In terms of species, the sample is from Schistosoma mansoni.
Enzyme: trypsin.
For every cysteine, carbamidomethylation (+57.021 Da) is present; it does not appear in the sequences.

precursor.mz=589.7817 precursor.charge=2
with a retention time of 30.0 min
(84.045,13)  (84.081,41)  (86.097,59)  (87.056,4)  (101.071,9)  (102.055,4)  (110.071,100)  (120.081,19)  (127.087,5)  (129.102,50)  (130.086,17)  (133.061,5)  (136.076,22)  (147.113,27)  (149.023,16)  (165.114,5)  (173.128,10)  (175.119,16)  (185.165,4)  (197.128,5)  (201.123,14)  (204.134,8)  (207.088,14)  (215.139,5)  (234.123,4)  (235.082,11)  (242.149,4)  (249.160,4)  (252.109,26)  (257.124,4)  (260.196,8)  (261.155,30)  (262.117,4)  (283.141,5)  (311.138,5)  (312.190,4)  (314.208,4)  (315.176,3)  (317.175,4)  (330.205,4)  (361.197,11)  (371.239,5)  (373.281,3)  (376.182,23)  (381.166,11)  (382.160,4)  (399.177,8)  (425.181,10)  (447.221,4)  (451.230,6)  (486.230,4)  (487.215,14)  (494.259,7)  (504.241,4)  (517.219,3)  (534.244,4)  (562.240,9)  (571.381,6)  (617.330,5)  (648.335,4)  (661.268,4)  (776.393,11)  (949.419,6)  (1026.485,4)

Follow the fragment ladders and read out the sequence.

The precursor has m/z 589.7817 and charge 2+, which gives a neutral mass of 1177.549 Da.

y series, read from the C-terminus, starting from water plus a proton (19.018):
y1 147.113: +128.095 = K
y2 204.134: +57.021 = G
y3 261.155: +57.021 = G
y4 376.182: +115.027 = possibly D
y5 504.241: +128.059 = Q
y6 617.330: +113.089 = L/I
The last y ion falls 561.23 short of MH+, which corresponds to an open gap

b ladder as read from the N-terminus, with a proton (1.007) as the base:
b2 252.109: +251.102 = maybe H + N; order not shown
b3 399.177: +147.068 = F
b4 562.240: +163.063 = Y

These singly charged ions give only part of the sequence: [gap 251.102]FYLQ[gap 115.027]GGK. I and L are not distinguished.

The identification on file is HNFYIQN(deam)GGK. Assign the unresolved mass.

HN accounts for the 251.102 gap (calc. 251.102).
N(deam) accounts for the 115.027 gap (calc. 115.027).
Its calculated mass is 1177.552 Da, and the precursor gives 1177.549.

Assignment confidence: 99%
Interpreted peaks: 84.045: Imm-Q-NH3 | 84.081: Imm-K-NH3 | 86.097: Imm-L/I | 87.056: Imm-N | 101.071: Imm-Q | 110.071: Imm-H | 120.081: Imm-F | 129.102: y1-H2O | 130.086: y1-NH3 | 136.076: Imm-Y | 147.113: y1 | 204.134: y2 | 234.123: internal-NF-CO | 235.082: b2-NH3 | 242.149: internal-IQ | 252.109: b2 | 261.155: y3 | 262.117: internal-NF | 283.141: internal-FY-CO | 311.138: internal-FY | 376.182: y4 | 381.166: b3-H2O | 399.177: b3 | 425.181: internal-NFY | 487.215: y5-NH3 | 504.241: y5 | 534.244: a4 | 562.240: b4 | 617.330: y6